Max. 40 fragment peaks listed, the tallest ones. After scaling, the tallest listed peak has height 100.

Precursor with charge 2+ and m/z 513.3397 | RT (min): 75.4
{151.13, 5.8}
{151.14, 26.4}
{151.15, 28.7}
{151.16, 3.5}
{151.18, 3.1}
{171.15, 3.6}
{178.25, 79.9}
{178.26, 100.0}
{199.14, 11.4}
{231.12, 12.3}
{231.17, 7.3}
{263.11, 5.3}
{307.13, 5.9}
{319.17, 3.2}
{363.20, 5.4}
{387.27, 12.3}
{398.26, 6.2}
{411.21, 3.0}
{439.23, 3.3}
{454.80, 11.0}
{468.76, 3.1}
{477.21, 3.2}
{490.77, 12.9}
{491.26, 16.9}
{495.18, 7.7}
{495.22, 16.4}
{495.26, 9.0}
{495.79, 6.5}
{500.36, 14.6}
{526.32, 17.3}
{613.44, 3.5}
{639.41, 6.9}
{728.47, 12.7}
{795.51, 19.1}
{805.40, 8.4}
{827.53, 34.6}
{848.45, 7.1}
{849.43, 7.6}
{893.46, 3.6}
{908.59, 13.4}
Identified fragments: [(231.17, "y2 +LV"), (387.27, "y3 +R"), (500.36, "y4 +I"), (613.44, "y5 +L"), (728.47, "y6 +D"), (827.53, "y7 +V"), (199.14, "b2 +VV"), (526.32, "b5 +VDL"), (639.41, "b6 +I"), (795.51, "b7 +R"), (398.26, "b7^2"), (908.59, "b8 +L"), (454.80, "b8^2"), (171.15, "a2")]
Best hit: VVVDLIRLV
Chance of being right: 0.99
Explained intensity: 31% | Bond coverage: 7 of 8 | Species: Homo sapiens

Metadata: Origin (species): Homo sapiens. Experimental condition: material: brain tumor tissue; clinical group: medulloblastoma; extract: HLA class I immunoprecipitation (W6/32). The workflow contained no protease digestion step. Mass spectrometer Orbitrap Fusion Lumos, fragmentation CID.